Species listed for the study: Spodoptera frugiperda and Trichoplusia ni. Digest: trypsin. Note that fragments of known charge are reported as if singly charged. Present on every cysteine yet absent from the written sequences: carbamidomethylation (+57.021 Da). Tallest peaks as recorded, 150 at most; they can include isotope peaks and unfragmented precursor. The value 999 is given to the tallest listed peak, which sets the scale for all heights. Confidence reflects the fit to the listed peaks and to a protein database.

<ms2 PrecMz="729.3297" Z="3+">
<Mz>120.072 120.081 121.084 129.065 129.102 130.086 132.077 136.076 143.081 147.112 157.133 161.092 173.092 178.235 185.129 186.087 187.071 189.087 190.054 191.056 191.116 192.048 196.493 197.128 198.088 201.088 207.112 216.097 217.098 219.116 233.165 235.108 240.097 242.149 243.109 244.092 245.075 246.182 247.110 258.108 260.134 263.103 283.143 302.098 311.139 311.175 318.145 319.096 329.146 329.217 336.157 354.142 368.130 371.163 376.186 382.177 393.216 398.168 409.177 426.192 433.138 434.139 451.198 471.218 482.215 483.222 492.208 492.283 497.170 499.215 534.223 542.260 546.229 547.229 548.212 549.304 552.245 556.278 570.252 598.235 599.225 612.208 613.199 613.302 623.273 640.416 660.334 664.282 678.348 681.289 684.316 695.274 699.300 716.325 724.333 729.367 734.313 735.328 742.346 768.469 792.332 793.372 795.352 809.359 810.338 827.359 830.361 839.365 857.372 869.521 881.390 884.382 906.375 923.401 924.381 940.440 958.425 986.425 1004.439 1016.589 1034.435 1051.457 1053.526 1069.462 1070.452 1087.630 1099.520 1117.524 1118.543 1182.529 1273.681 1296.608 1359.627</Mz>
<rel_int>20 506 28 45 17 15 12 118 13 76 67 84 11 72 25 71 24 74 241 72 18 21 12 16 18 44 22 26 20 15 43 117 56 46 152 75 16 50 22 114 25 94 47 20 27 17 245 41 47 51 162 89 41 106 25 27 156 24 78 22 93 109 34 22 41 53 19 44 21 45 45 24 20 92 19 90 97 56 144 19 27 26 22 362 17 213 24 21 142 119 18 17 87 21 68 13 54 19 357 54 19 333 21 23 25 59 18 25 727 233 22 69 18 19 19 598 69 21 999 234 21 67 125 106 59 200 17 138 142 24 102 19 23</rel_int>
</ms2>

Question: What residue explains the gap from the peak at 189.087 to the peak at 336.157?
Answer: The distance between the peaks is 147.070, which fits the residue mass of phenylalanine (F), 147.068.

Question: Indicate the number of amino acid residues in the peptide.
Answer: 19 amino acid residues.

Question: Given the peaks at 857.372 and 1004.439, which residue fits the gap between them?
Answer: A gap of 147.067 fits phenylalanine (F), residue mass 147.068.

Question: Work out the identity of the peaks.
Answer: 120.081: imm(F); 121.084: imm(F) isotope; 129.102: y1-H2O; 130.086: y1-NH3; 136.076: imm(Y); 147.112: y1; 161.092: a2; 173.092: int. AE-CO; 186.087: int. QG; 187.071: int. EG; 189.087: b2; 201.088: int. AE; 207.112: int. SF-CO; 217.098: int. SF-H2O; 219.116: int. M[Oxidation]V-CO; 235.108: int. SF; 240.097: int. EQ-H2O; 242.149: int. QI; 243.109: int. QGG; 245.075: int. DE; 246.182: y2; 247.110: int. M[Oxidation]V; 258.108: int. EQ; 263.103: int. FD; 283.143: int. FY-CO; 302.098: int. DEG; 311.139: int. FY; 318.145: b3-H2O; 329.146: int. AEQ; 329.217: y3-CH4SO; 336.157: b3; 368.130: int. GYM[Oxidation]; 376.186: y3-NH3; 382.177: int. FYA; 393.216: y3; 492.208: int. YAEQ; 492.283: y4-CH4SO; 497.170: int. EGYM[Oxidation]; 499.215: b4; 542.260: a5; 549.304: y5-CH4SO; 552.245: b5-H2O; 556.278: y4; 570.252: b5; 613.302: y5; 678.348: y6-CH4SO; 681.289: b6-H2O; 699.300: b6; 724.333: y6-H2O; 742.346: y6; 793.372: y7-CH4SO; 810.338: b7-NH3; 827.359: b7; 839.365: y7-H2O; 857.372: y7; 884.382: b8; 923.401: b9-H2O; 924.381: b9-NH3; 940.440: y8-CH4SO; 986.425: y8-H2O; 1004.439: y8; 1051.457: b10-H2O; 1053.526: y9-CH4SO; 1069.462: b10; 1099.520: y9-H2O; 1117.524: y9; 1182.529: b11; 1359.627: y12

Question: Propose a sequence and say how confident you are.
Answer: TSFYAEQGGQIFDEGYM[Oxidation]VK
Match probability: 99%

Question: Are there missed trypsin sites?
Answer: No, none.

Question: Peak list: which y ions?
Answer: y1, y2, y3, y4, y5, y6, y7, y8, y9 and y12.

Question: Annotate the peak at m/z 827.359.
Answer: Peak m/z 827.359 -> b7: the first 7 residues (TSFYAEQ), charge 1+.